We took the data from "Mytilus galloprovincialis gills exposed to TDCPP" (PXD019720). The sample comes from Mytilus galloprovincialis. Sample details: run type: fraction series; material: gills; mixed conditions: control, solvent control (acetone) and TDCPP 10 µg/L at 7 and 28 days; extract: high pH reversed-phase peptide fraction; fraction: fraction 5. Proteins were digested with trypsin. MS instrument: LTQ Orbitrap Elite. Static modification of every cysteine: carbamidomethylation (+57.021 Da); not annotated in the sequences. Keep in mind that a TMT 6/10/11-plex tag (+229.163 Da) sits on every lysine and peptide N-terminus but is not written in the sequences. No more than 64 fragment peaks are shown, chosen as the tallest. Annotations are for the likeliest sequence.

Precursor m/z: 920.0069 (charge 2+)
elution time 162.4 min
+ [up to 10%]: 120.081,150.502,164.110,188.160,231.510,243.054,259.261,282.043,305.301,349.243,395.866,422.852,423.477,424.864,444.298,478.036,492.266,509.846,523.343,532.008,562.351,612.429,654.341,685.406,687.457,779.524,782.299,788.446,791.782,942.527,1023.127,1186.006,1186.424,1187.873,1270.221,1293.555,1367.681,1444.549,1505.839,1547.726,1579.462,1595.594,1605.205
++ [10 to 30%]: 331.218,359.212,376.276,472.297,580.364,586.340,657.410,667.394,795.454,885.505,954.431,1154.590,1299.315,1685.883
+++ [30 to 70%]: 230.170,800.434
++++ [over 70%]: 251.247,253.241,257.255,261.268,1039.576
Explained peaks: 376.276 is y1; 523.343 is y2; 580.364 is y3; 667.394 is y4; 795.454 is y5; 942.527 is y6; 1039.576 is y7; 359.212 is b1; 472.297 is b2; 586.340 is b3; 685.406 is b4; 800.434 is b5; 562.351 is y3-H2O; 331.218 is a1; 444.298 is a2; 657.410 is a4; 120.081 is Imm-F; 230.170 is tag ion
Best hit: EINVDPFQSGFK, probability 99%
Theoretical neutral mass: 1837.9980 Da
Precursor mass error: +0.7 ppm
Explained intensity: 38%
Backbone bonds with an ion: 11 of 11
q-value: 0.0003
Precursor neutral mass: 1837.999 Da
Residues whose order the peaks leave open: none